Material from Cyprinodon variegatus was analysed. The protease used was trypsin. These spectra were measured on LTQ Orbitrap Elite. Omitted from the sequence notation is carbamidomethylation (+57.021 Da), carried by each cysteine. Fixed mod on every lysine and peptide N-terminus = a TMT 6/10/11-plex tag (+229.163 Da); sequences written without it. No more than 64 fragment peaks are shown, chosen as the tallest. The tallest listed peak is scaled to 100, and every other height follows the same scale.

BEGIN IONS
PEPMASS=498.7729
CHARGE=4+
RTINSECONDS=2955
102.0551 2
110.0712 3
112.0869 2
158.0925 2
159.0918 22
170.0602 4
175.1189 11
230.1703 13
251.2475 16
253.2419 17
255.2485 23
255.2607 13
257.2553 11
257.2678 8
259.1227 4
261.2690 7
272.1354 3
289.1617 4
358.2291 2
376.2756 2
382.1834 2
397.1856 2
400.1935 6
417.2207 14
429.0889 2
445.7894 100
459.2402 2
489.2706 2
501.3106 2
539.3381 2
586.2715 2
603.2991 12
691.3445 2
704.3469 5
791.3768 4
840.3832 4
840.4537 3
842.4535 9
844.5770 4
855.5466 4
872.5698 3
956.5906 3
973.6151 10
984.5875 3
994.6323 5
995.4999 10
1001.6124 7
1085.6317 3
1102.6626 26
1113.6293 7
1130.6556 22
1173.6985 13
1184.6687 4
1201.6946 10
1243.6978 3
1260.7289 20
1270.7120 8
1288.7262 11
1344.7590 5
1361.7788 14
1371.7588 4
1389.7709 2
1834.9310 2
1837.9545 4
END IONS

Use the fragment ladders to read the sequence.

Charge 4+ and m/z 498.7729 put the neutral mass of the precursor at 1991.062 Da.

Start at 19.018 (water plus a proton) and follow the y series from the C-terminus:
y1 175.1189: +156.1011 = R
y2 289.1617: +114.0428 = N
y3 417.2207: +128.0590 = Q
y4 603.2991: +186.0784 = W
y5 704.3469: +101.0478 = T
y6 791.3768: +87.0299 = S
From the last y ion to the intact peptide (MH+): 1200.69 = a gap, left open

b ladder as read from the N-terminus, with a proton (1.007) as the base:
b ion 872.5698: +871.5625 = a gap, left open
b ion 1001.6124: +129.0426 = E
b ion 1130.6556: +129.0432 = E
b ion 1201.6946: +71.0390 = A
b ion 1288.7262: +87.0316 = S
b ion 1389.7709: +101.0447 = T

Reading, N- to C-terminus: [871.5625 Da]EEASTWQNR (unresolved stretches are given as masses).

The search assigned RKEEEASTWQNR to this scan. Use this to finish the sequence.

871.5625 Da is [TMT6plex]-RK[TMT6plex]E, whose residues add up to 871.565.
Calculated mass 1991.059 Da; observed 1991.062 Da.

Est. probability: 0.99
Annotated peaks:
175.1189	y1
289.1617	y2
417.2207	y3
603.2991	y4
704.3469	y5
791.3768	y6
872.5698	b3
1001.6124	b4
501.3106	b4++
1130.6556	b5
1201.6946	b6
1288.7262	b7
1389.7709	b8
158.0925	y1-NH3
272.1354	y2-NH3
400.1935	y3-NH3
586.2715	y4-NH3
855.5466	b3-NH3
984.5875	b4-NH3
1113.6293	b5-NH3
1184.6687	b6-NH3
1270.7120	b7-H2O
1371.7588	b8-H2O
844.5770	a3
973.6151	a4
1102.6626	a5
1173.6985	a6
1260.7289	a7
1361.7788	a8
102.0551	E immonium
112.0869	R-NH3 immonium
159.0918	W immonium
230.1703	tag ion